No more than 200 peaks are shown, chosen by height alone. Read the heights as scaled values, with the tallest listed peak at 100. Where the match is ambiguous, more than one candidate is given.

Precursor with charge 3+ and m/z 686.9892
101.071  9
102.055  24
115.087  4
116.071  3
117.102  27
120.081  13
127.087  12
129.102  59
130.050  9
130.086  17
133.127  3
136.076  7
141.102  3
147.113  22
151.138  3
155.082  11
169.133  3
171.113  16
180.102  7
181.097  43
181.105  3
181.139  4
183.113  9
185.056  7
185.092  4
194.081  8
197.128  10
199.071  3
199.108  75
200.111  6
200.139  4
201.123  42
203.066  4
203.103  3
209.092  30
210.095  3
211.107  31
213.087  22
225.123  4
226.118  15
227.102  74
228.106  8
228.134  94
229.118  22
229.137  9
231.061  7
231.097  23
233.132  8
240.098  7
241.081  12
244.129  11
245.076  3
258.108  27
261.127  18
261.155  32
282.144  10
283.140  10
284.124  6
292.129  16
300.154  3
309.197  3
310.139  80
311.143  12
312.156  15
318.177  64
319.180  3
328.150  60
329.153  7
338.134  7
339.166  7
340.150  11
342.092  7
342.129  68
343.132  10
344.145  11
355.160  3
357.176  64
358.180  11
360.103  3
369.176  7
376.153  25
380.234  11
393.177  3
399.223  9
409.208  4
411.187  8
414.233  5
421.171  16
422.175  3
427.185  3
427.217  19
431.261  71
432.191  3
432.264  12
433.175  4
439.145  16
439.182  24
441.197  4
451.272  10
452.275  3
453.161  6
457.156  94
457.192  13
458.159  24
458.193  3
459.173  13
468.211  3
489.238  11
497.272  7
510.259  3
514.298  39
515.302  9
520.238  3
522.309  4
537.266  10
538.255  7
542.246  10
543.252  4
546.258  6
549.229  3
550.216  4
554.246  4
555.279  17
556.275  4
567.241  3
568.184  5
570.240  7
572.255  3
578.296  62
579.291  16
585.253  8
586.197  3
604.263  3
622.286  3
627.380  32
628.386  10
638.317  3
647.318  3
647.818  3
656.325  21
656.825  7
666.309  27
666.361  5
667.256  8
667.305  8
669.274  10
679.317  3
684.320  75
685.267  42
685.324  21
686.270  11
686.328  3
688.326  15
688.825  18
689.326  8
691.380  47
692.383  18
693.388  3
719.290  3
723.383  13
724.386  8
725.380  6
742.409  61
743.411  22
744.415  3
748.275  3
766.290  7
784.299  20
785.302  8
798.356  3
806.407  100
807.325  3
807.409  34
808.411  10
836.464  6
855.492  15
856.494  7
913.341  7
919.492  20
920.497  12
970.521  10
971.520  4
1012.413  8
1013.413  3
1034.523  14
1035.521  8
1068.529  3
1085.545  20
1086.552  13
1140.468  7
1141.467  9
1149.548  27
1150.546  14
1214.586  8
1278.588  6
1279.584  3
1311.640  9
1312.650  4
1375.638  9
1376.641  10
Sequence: VQEPTEPEDDLDIM[Oxidation]LGNK - high, 99%
Modifications: oxidation on M14 | Monoisotopic mass: 2057.9463 Da | Intensity explained: 64% | Source protein: Eukaryotic translation initiation factor 2 subunit 2 (EIF2S2, P20042) | Organism: Homo sapiens | Neutral mass: 2057.946 Da | Residues whose order the peaks leave open: V1-Q2, P4-T5
Peak annotations: 147.113 is y1, 261.155 is y2, 318.177 is y3, 431.261 is y4, 578.296 is y5, 691.380 is y6, 806.407 is y7, 919.492 is y8, 1034.523 is y9, 1149.548 is y10, 1278.588 is y11, 1375.638 is y12, 228.134 is b2, 357.176 is b3, 555.279 is b5, 684.320 is b6, 1140.468 is b10, 129.102 is y1-H2O, 130.086 is y1-NH3, 244.129 is y2-NH3, 414.233 is y4-NH3, 514.298 is y5-CH4SO, 627.380 is y6-CH4SO, 742.409 is y7-CH4SO, 855.492 is y8-CH4SO, 970.521 is y9-CH4SO, 1085.545 is y10-CH4SO, 1214.586 is y11-CH4SO, 1311.640 is y12-CH4SO, 679.317 is y12-H2O++, 211.107 is b2-NH3, 339.166 is b3-H2O, 340.150 is b3-NH3, 537.266 is b5-H2O, 538.255 is b5-NH3, 666.309 is b6-H2O, 200.139 is a2, 656.325 is a6, 310.139 is int EPT-H2O, 328.150 is int EPT, 342.092 is int EDD-H2O, 342.129 is int PED, 344.145 is int DDL, 355.160 is int QEP, 360.103 is int EDD, 376.153 is int DIM[Oxidation], 432.191 is int M[Oxidation]LGN, 457.156 is int PEDD, 457.192 is int EPTE, 459.173 is int DDLD, 489.238 is int LDIM[Oxidation], 554.246 is int PTEPE, 570.240 is int PEDDL, 669.274 is int PTEPED, 685.267 is int PEDDLD, 101.071 is immonium Q, 102.055 is immonium E, 229.137 is b2 isotope, 311.143 is int EPT-H2O isotope, 319.180 is y3 isotope, 329.153 is int EPT isotope, 343.132 is int PED isotope, 358.180 is b3 isotope, 432.264 is y4 isotope, 458.159 is int PEDD isotope, 458.193 is int EPTE isotope, 515.302 is y5-CH4SO isotope, 628.386 is y6-CH4SO isotope, 685.324 is b6 isotope, 686.270 is int PEDDLD isotope, 686.328 is b6 2nd isotope, 692.383 is y6 isotope, 693.388 is y6 2nd isotope, 743.411 is y7-CH4SO isotope, 744.415 is y7-CH4SO 2nd isotope, 807.409 is y7 isotope, 808.411 is y7 2nd isotope, 856.494 is y8-CH4SO isotope, 920.497 is y8 isotope, 971.520 is y9-CH4SO isotope, 1035.521 is y9 isotope, 1086.552 is y10-CH4SO isotope, 1141.467 is b10 isotope, 1150.546 is y10 isotope, 1279.584 is y11 isotope, 1312.650 is y12-CH4SO isotope, 1376.641 is y12 isotope

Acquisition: Taxonomy: Homo sapiens. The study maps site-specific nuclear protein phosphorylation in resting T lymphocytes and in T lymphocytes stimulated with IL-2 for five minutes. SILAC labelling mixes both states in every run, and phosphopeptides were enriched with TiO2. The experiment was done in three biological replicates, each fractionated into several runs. Recorded for this sample: material: T lymphocyte nuclei; extract: TiO2 phosphopeptide enrichment; silac mix: resting vs IL-2 stimulated 5 min. The technique used to fragment the peptides was HCD.